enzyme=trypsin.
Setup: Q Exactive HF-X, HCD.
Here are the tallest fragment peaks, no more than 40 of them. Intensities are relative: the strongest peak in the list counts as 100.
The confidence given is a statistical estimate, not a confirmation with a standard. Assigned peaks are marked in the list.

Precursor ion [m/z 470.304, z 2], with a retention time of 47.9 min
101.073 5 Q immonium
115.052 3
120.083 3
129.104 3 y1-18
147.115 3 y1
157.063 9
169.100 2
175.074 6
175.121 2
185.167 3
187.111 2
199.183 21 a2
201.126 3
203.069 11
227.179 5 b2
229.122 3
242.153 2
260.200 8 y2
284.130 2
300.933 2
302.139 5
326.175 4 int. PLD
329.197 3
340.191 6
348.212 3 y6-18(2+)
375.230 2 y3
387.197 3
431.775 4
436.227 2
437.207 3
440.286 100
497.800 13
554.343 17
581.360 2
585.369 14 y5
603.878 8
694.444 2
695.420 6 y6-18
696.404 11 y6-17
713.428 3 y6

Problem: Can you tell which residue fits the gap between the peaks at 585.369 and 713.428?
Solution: The observed gap, 128.059, agrees with the residue mass of glutamine (Q), 128.059.

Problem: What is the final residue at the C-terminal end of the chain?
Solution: Lysine, K.

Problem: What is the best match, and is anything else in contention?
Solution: IIQPLDLK, probability 0.99

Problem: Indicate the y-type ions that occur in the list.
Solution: y1, y2, y3, y5 and y6.

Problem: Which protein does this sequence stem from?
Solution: Beta-lactamase family protein (MX635_03275, A0AAW8RCS4, Carnobacterium divergens), residues 170 to 177; the same sequence is also encoded elsewhere (other genes: 1).

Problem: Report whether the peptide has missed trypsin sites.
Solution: Missed cleavages: none.